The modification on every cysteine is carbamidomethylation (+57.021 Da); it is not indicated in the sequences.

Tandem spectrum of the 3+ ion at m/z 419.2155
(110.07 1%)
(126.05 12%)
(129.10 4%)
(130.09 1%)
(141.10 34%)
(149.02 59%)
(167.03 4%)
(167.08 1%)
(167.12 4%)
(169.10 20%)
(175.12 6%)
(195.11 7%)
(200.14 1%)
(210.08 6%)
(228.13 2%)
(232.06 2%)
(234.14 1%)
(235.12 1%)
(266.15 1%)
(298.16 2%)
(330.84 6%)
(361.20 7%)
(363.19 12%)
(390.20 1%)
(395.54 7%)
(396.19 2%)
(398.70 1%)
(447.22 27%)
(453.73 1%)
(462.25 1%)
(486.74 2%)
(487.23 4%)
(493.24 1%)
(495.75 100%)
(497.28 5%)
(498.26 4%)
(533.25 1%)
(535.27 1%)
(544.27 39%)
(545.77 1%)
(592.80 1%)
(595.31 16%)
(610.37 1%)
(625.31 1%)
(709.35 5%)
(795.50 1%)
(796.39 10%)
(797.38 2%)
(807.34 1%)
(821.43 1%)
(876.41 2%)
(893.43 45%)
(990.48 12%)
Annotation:
175.12  y1
361.20  y2
498.26  y3
595.31  y4
298.16  y4++
709.35  y5
796.39  y6
398.70  y6++
893.43  y7
447.22  y7++
990.48  y8
495.75  y8++
330.84  y8+++
544.27  y9++
363.19  y9+++
592.80  y10++
395.54  y10+++
169.10  b2
266.15  b3
876.41  y7-NH3
486.74  y8-H2O++
487.23  y8-NH3++
535.27  y9-H2O++
141.10  a2
167.12  PP-CO internal
195.11  PP internal
235.12  PH internal
396.19  PPSN internal
493.24  PPPSN internal
533.25  PSNPH internal
110.07  immonium H
Peptide: APPPPSNPHWR
Chance of being right: 0.99
PTMs: none; Chemical formula: C58H82N18O14; Theoretical neutral mass: 1254.6258 Da; Bond coverage: 10 of 10; Species: Homo sapiens; Measured neutral mass: 1254.625 Da; Residues the ladder does not order: none

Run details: Origin (species): Homo sapiens. For digestion, trypsin was used. Fragmentation mode: HCD.